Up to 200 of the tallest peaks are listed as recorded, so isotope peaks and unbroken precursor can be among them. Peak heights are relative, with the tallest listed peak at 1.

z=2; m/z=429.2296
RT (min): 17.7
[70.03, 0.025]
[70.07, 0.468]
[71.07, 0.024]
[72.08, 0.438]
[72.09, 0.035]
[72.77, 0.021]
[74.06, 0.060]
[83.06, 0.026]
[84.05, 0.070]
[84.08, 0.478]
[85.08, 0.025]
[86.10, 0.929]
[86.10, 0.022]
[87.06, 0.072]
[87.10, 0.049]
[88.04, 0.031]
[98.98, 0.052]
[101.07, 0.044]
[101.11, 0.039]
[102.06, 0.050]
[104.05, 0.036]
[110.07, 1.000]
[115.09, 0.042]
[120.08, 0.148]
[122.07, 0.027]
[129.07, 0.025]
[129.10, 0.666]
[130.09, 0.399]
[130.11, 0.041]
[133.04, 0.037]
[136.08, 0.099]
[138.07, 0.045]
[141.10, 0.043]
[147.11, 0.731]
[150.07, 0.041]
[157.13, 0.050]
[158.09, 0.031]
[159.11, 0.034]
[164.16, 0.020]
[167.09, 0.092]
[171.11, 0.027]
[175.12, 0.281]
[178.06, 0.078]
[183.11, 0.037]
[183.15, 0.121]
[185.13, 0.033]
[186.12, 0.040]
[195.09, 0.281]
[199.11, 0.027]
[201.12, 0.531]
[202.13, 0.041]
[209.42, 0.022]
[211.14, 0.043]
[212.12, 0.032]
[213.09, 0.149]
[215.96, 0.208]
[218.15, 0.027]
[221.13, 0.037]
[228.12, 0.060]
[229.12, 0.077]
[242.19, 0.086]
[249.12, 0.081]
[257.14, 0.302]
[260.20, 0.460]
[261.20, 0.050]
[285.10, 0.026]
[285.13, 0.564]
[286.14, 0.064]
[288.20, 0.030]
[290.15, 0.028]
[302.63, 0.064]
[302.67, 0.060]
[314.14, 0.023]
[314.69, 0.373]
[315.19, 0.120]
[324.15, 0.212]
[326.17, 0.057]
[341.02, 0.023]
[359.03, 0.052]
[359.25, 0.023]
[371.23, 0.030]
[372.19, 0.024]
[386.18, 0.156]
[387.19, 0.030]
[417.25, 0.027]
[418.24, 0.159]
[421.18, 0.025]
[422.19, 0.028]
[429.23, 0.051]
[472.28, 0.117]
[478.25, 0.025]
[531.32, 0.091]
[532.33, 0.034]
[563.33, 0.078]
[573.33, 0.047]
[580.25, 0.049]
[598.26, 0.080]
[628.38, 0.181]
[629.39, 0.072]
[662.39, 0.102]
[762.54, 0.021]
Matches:
  HFTPDIK, probable
PTMs: none
Chemical formula: C40H60N10O11
Mass error: +0.4 ppm
Source protein: NADH dehydrogenase [ubiquinone] flavoprotein 1, mitochondrial (EmuJ_000366000, A0A068XW09)
Protein positions: 441-447
Stretches of unproven order: H1-F2, P4-D5
Labelled peaks: y1 at 147.11; y2 at 260.20; y4 at 472.28; y5 at 573.33; b2 at 285.13; b3 at 386.18; b5 at 598.26; y1-H2O at 129.10; y1-NH3 at 130.09; y2-H2O at 242.19; b5-H2O at 580.25; a2 at 257.14; precursor²⁺ at 429.23; TP-CO internal at 171.11; TP internal at 199.11; PD internal at 213.09; FT-CO internal at 221.13; FT internal at 249.12; TPD internal at 314.14; immonium P at 70.07; immonium T at 74.06; immonium K-NH3 at 84.08; immonium L/I at 86.10; immonium D at 88.04; immonium K at 101.11; immonium H at 110.07; immonium F at 120.08; immonium P 13C at 71.07; immonium K-NH3 13C at 85.08; immonium L/I 13C at 87.10; y1-H2O 13C at 130.11; y2 13C at 261.20; b2 13C at 286.14; b3 13C at 387.19
Probable co-eluting peptide: DLPLKDR, 2+, precursor 428.75. Ions: y1 at 175.12; b2 at 229.12; b3 at 326.17; y3 at 418.24; y4 at 531.32; y5 at 628.38

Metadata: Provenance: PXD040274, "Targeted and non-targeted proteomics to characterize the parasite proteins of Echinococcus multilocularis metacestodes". Material from Echinococcus multilocularis was analysed. Digestion enzyme: trypsin. Peptides were fragmented with HCD.